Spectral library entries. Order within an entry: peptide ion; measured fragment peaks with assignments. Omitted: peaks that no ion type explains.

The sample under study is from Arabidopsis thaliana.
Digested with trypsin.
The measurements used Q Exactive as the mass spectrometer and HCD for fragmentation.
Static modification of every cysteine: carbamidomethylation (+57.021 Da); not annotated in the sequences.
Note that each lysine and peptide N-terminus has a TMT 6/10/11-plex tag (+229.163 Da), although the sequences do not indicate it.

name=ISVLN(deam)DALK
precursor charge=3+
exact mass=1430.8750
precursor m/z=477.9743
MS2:
376.282 / 100 y1
529.364 / 51 b3
489.371 / 44 y2
230.175 / 44 tag ion
872.510 / 32 b6
430.294 / 23 b2
343.258 / 14 b1
560.404 / 14 y3
642.452 / 14 b4
501.366 / 13 a3
757.478 / 11 b5
231.064 / 8 internal N(deam)D
675.442 / 7 y4
229.122 / 7 internal LN(deam)
943.536 / 6 b7
412.284 / 5 b2-H2O
//
Match probability: 99%

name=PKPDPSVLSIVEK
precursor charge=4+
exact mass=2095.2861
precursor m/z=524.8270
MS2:
448.782 / 100 b4^2+
505.316 / 49 y2
540.824 / 47 b6^2+
590.358 / 42 b7^2+
604.384 / 37 y3
376.274 / 35 y1
681.410 / 32 b9-H2O^2+
531.818 / 20 b6-H2O^2+
230.169 / 18 tag ion
646.900 / 17 b8^2+
690.416 / 14 b9^2+
342.742 / 9 b2^2+
201.122 / 7 internal LS
487.306 / 7 y2-H2O
173.128 / 7 internal LS-CO
804.498 / 7 y5
343.249 / 6 b2^2+ iso1
717.468 / 5 y4
581.351 / 5 b7-H2O^2+
896.560 / 5 b4
244.156 / 3 y2-H2O^2+
183.112 / 3 internal LS-H2O
229.116 / 2 internal VE
497.307 / 2 b5^2+
684.479 / 2 b2
738.442 / 2 b10-NH3^2+
1080.648 / 2 b6
//
Match probability: 99%